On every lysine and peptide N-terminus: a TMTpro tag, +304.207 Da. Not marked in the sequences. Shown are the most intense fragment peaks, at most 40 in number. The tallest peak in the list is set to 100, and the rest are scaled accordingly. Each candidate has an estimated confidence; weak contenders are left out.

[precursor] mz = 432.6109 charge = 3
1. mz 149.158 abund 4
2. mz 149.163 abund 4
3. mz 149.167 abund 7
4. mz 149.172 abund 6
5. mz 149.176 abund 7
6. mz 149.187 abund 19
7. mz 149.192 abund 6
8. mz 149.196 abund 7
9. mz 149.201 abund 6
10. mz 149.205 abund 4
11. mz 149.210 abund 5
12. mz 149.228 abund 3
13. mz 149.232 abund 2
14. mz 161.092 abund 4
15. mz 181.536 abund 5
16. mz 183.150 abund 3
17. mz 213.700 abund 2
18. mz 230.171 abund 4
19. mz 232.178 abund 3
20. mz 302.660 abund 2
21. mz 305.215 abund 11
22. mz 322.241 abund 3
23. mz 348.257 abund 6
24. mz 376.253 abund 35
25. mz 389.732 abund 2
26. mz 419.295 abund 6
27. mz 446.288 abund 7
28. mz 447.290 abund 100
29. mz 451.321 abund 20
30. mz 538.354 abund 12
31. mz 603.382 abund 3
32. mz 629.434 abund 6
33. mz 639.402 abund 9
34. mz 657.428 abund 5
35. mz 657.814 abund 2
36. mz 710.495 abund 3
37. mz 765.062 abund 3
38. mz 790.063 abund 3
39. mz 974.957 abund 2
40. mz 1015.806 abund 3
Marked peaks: 305.215 whole tag, 348.257 a1, 376.253 b1, 419.295 a2, 447.290 b2, 451.321 y1, 538.354 y2, 629.434 a4, 639.402 y3, 657.428 b4
Proposed peptide: AAPLTSK
Confidence in the match: highly likely, 95%
Close rivals: none in contention
Calculated mass: 1294.8106 Da | Share of listed intensity explained: 61% | Cleavages seen: 5 of 6 | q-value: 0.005 | Protein: Cytoplasmic polyadenylation element-binding protein 3 (Cpeb3, Q7TN99) | Taxon: Mus musculus

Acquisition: Species of origin: Mus musculus. Recorded for this sample: strain: Ts65Dn x B6C3F1 offspring; material: cerebral cortex synaptic fraction; extract: Triton-insoluble synaptic fraction. Protease: trypsin. The measurements were made on Orbitrap Fusion.